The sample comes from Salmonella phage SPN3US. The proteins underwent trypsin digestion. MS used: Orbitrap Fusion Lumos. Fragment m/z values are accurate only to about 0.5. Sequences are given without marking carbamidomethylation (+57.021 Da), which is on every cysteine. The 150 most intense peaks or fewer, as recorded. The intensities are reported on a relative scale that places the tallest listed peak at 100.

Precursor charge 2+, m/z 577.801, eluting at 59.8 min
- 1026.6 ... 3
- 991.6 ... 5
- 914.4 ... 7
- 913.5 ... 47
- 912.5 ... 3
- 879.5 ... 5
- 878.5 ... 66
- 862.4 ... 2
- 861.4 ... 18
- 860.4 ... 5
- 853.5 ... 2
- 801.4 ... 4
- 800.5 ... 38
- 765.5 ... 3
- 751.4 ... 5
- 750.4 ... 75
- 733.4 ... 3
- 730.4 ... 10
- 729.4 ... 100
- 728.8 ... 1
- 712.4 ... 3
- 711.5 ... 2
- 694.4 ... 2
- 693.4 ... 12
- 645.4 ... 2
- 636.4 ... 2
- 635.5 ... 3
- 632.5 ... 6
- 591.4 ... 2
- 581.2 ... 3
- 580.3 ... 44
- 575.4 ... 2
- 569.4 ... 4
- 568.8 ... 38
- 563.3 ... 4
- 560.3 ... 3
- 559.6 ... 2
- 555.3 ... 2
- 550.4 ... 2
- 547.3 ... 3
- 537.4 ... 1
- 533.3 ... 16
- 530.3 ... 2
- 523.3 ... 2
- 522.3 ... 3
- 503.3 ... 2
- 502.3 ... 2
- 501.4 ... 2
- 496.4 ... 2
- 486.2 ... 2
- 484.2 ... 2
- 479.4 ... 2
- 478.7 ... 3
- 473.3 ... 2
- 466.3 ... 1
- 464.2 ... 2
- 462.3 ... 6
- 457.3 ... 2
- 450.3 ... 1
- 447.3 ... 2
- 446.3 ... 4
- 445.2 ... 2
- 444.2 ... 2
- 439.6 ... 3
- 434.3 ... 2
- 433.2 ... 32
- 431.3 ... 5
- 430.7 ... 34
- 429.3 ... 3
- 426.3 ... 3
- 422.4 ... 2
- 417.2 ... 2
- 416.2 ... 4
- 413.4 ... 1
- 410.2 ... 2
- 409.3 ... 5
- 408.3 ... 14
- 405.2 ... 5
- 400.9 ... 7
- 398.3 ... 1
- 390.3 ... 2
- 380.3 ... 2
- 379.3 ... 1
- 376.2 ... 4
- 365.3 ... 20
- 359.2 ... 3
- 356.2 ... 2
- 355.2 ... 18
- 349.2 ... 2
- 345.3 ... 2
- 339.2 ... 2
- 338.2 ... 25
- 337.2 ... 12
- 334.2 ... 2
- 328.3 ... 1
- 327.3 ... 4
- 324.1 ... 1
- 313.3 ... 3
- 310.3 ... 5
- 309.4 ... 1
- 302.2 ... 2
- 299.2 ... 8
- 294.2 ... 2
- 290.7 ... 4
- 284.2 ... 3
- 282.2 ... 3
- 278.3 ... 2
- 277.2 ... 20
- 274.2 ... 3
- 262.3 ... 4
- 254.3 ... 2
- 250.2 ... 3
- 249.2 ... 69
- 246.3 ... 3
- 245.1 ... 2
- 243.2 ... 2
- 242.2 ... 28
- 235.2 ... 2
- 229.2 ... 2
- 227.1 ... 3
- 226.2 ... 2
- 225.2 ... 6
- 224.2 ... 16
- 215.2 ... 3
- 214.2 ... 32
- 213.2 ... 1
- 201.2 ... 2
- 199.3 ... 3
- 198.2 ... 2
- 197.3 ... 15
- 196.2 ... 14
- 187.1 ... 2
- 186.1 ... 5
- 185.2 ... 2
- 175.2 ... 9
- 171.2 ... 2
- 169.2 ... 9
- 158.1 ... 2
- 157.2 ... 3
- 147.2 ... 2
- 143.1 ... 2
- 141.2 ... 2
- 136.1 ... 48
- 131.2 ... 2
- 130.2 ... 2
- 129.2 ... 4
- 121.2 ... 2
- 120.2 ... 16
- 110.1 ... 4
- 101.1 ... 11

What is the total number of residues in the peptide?
A total of 10 residues.

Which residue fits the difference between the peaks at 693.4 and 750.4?
The interval measures 57.0 and matches glycine (G), residue mass 57.0.

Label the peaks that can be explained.
175.2 → y1
376.2 → y3
433.2 → y4
580.3 → y5
693.4 → y6
750.4 → y7
878.5 → y8
991.6 → y9
277.2 → b2
405.2 → b3
462.3 → b4
245.1 → y2-NH3
359.2 → y3-NH3
416.2 → y4-NH3
563.3 → y5-NH3
338.2 → y6-H2O^2
861.4 → y8-NH3
444.2 → b4-H2O
445.2 → b4-NH3
249.2 → a2
568.8 → precursor-H2O^2
120.2 → imm F
581.2 → y5 isotope
694.4 → y6 isotope
862.4 → y8-NH3 isotope
879.5 → y8 isotope

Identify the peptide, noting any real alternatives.
1. YLQGLFGNSR [99%]

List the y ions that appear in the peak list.
y1, y3, y4, y5, y6, y7, y8 and y9.

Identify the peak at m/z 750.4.
That's y7 at m/z 750.4, in other words the last 7 residues (GLFGNSR), charge 1+.

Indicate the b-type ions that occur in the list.
b2, b3 and b4.

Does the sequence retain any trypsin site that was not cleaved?
The peptide contains none.